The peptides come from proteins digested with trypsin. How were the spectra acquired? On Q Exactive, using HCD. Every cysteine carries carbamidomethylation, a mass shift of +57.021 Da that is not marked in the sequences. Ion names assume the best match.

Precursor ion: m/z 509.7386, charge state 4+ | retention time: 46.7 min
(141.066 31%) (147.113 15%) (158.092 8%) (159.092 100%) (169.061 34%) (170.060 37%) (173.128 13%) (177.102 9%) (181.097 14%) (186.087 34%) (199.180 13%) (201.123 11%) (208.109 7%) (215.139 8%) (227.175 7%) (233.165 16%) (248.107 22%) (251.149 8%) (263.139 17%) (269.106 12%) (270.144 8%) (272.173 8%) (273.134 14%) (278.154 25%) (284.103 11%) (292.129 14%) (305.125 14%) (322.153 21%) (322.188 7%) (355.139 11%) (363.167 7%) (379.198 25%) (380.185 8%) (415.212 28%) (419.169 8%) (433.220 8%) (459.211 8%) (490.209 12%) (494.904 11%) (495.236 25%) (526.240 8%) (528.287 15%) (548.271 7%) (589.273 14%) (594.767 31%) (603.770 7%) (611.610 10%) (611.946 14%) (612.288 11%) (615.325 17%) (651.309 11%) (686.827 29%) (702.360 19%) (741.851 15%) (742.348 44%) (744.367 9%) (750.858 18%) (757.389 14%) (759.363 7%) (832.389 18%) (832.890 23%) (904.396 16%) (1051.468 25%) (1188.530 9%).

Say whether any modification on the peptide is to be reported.
None to report.

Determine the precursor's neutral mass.
Take the m/z, subtract 1.00728, multiply what remains by 4, and you get 2034.925 Da.

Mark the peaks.
147.113: y1 +K
278.154: y2 +M
415.212: y3 +H
208.109: y3(2+)
528.287: y4 +I
615.325: y5 +S
744.367: y6 +E
904.396: y7 +C
1051.468: y8 +F
526.240: y8(2+)
1188.530: y9 +H
594.767: y9(2+)
651.309: y10(2+) +L
686.827: y11(2+) +A
832.890: y13(2+) +YE
186.087: b2 +AN
742.348: y12-H2O(2+)
169.061: b2-NH3
355.139: b3-NH3
158.092: a2
173.128: int. SI-CO
201.123: int. SI
251.149: int. LH
269.106: int. HM
322.188: int. ALH
159.092: W immonium

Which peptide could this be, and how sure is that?
ANWYEALHFCESIHMK
Certainty: probable
Other contenders: nothing close

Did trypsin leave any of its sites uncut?
None.

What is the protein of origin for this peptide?
C-type lectin domain-containing protein (PSYICH_LOCUS3182, A0A9P0CPQ3), residues 68 to 83.

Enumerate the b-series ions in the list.
b2.

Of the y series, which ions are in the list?
y1, y2, y3, y4, y5, y6, y7, y8, y9, y10, y11 and y13.